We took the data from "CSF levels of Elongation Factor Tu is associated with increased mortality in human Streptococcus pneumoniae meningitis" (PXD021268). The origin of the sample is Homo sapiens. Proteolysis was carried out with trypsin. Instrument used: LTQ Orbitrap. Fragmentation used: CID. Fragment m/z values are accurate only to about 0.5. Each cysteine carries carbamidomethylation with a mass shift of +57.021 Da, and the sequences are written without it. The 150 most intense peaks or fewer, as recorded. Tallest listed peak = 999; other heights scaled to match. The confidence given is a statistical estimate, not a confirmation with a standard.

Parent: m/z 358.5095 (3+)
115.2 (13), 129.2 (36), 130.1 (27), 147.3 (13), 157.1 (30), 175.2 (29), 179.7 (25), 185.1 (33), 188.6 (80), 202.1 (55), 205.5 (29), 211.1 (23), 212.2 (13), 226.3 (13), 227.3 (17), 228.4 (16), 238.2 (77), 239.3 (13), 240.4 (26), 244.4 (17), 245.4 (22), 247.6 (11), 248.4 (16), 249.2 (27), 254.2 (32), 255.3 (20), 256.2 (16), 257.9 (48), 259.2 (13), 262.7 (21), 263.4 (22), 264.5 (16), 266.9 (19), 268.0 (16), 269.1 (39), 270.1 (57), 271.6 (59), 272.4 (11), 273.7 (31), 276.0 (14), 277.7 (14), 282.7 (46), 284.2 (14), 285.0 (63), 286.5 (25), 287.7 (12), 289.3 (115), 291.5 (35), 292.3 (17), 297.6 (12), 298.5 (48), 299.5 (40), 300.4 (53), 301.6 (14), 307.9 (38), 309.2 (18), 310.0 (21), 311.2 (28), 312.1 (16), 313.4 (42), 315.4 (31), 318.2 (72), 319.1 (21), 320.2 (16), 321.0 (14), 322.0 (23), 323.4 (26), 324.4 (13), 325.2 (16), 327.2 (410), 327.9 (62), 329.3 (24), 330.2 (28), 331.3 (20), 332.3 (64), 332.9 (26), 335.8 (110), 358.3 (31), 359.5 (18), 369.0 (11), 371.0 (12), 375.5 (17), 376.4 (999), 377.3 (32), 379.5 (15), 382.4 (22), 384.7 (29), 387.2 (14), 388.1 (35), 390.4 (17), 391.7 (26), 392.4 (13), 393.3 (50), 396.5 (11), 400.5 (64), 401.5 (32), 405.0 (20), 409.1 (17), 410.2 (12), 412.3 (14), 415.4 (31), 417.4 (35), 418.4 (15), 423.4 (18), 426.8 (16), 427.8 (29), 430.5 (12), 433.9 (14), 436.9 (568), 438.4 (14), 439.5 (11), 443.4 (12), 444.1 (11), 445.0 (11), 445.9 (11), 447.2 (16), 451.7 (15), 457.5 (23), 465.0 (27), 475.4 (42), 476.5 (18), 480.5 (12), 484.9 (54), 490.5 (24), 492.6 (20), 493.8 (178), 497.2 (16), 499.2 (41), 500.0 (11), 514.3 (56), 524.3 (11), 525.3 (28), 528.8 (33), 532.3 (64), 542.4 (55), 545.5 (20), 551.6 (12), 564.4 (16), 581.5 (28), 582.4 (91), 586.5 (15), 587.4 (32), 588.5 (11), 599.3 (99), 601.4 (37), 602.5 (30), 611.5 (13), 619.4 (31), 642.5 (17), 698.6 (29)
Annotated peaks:
| m/z | ion |
|---|---|
| 175.2 | y1 +R |
| 289.3 | y2 +N |
| 376.4 | y3 +S |
| 475.4 | y4 +V |
| 532.3 | y5 +G |
| 619.4 | y6 +S |
| 436.9 | y8 2+ +RP |
| 493.8 | y9 2+ +N |
| 202.1 | b2 +SN |
| 542.4 | b5 +RPS |
| 599.3 | b6 +G |
| 582.4 | b6-NH3 |
| 377.3 | y3 isotope |
| 476.5 | y4 isotope |
Best hit: SNRPSGVSNR 99%
Mods: none
Calculated mass: 1072.5374 Da
Error: -28.5 ppm
Intensity explained: 38%
Backbone bonds with an ion: 8 of 9
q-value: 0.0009
From protein: Immunoglobulin lambda variable 2-14 (IGLV2-14, P01704)
Residues: 73-82
Organism: Homo sapiens
Precursor neutral mass: 1072.507 Da
Order not fixed by the main ion series: R3-P4